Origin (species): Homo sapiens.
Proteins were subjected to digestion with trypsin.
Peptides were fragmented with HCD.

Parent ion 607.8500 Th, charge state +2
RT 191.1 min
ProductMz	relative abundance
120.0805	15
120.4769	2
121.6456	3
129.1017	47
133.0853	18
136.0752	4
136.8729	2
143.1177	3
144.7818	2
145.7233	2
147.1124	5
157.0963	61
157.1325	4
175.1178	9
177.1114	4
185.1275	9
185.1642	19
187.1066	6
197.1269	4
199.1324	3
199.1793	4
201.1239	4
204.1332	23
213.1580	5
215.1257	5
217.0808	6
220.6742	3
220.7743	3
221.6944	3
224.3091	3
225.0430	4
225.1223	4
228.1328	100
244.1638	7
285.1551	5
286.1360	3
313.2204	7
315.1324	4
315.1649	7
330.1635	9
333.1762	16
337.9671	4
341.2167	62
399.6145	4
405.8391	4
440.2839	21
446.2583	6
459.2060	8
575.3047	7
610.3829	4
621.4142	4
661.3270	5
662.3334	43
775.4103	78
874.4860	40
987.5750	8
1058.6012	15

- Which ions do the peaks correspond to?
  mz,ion
228.1328,b2
775.4103,y7
341.2167,b3
157.0963,b1
129.1017,a1
662.3334,y6
874.4860,y8
204.1332,y2
440.2839,b4
185.1642,internal LV-CO
333.1762,y3
1058.6012,y10
330.1635,internal ISE
185.1275,internal AL
459.2060,internal SELE
987.5750,y9
315.1649,y3-H2O
575.3047,y5
313.2204,a3
446.2583,y4
217.0808,internal SE
187.1066,y2-NH3
147.1124,y1
213.1580,internal LV
157.1325,internal AL-CO
201.1239,internal IS

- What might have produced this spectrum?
  (carb)-LALVISELEGK
Assignment confidence: confident
Close rivals: n/a

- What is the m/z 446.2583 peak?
  Peak at m/z 446.2583, assigned y4: the last 4 residues (LEGK), charge 1+.

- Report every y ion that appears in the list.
  y1, y2, y3, y4, y5, y6, y7, y8, y9 and y10.

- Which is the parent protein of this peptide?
  Tripartite motif-containing protein 26 (TRIM26, Q12899), residues 235 to 245.

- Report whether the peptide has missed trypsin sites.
  Missed sites: 0.